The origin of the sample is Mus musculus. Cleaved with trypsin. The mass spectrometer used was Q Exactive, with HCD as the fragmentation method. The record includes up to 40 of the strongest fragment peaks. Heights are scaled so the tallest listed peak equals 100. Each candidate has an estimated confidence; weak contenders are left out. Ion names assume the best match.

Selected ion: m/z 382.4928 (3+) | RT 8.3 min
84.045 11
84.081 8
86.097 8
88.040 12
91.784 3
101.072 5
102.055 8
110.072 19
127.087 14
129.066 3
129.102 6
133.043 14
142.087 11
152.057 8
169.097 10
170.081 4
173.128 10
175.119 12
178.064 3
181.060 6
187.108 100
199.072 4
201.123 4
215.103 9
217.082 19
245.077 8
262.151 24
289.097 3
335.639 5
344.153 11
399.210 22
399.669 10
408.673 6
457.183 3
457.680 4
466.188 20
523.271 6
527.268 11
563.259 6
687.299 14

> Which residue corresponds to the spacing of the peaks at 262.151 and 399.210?
The interval measures 137.059 and matches histidine (H), residue mass 137.059.

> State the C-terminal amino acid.
Arginine, symbol R.

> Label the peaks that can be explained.
- y1 +R, 175.119
- y2 +S, 262.151
- y3 +H, 399.210
- y4 +Q, 527.268
- y5 +C(+57.02), 687.299
- y5(2+), 344.153
- y6(2+) +E, 408.673
- y7(2+) +D, 466.188
- b2 +DV, 215.103
- y5-NH3(2+), 335.639
- y6-H2O(2+), 399.669
- y7-H2O(2+), 457.183
- a1, 88.040
- a2, 187.108
- internal-DE-CO, 217.082
- internal-DE, 245.077
- internal-C(+57.02)Q, 289.097
- immonium E-H2O, 84.045
- immonium Q, 101.072
- immonium E, 102.055
- immonium H, 110.072
- immonium C(cam), 133.043

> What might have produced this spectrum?
DVDEC(+57.02)QHSR, 0.99